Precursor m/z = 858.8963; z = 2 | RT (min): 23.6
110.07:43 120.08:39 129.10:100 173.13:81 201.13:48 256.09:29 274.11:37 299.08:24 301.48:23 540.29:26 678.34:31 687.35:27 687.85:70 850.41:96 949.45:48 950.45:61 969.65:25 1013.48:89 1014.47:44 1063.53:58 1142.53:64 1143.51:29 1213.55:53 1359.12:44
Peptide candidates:
1. SISDTAEYGDYVSGPR, 90%
Calculated mass: 1715.7639 Da; Bonds covered: 5 of 15; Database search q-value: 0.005; Source protein: Ketol-acid reductoisomerase (NADP(+)) (ilvC, A0A4P6I1G9); Location: 249-264; Peptide ends: one end was not made by the enzyme; Order not fixed by the main ion series: S1-I2, S3-T5, G9-R16
Identified fragments: 173.13 = a2; 201.13 = b2; 850.41 = y8; 1013.48 = y9; 1142.53 = y10; 1213.55 = y11

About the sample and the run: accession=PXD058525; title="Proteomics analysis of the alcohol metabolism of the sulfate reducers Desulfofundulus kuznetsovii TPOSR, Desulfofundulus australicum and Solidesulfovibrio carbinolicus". Sample details: material: cells; genotype: wild type; treatment: electron donor: ethanol; dose: 20 mM; medium: sulfate basal medium with cobalt and vitamin B12; time: mid-exponential phase. Protein digestion was performed with trypsin. Setup: Orbitrap Exploris 480, HCD.